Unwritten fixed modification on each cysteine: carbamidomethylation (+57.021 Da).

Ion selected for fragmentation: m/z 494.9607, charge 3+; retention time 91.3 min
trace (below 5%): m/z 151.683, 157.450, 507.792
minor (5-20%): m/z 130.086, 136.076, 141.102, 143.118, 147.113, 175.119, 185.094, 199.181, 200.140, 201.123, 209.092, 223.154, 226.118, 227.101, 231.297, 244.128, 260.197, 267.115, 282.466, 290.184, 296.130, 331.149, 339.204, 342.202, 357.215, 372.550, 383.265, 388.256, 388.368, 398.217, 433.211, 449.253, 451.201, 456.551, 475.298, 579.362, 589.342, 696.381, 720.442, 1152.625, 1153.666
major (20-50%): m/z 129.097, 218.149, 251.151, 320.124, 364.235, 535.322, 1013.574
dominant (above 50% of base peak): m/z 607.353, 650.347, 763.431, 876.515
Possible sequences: {"DKIIHIIDFGLAK": "confident"}
Formula: C70H115N17O18 | Monoisotopic mass: 1481.8606 Da | Matched intensity: 73% | Backbone bonds with an ion: 11 of 12 | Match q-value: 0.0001 | Stretches of unproven order: D1-K2
Assignments: y1 at 147.113, y2 at 218.149, y4 at 388.256, y5 at 535.322, y6 at 650.347, y7 at 763.431, y8 at 876.515, y9 at 1013.574, b2 at 244.128, b3 at 357.215, b5 at 607.353, b6 at 720.442, b10 at 1152.625, y1-NH3 at 130.086, y2-H2O at 200.140, y2-NH3 at 201.123, b2-H2O at 226.118, b2-NH3 at 227.101, b3-H2O at 339.204, b5-H2O at 589.342, a5 at 579.362, int IH-CO at 223.154, int IH at 251.151, int DFG at 320.124, int IID at 342.202, int IIH at 364.235

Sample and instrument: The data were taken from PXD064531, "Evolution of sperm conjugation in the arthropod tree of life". Protease used: trypsin. The data come from Orbitrap Fusion Lumos.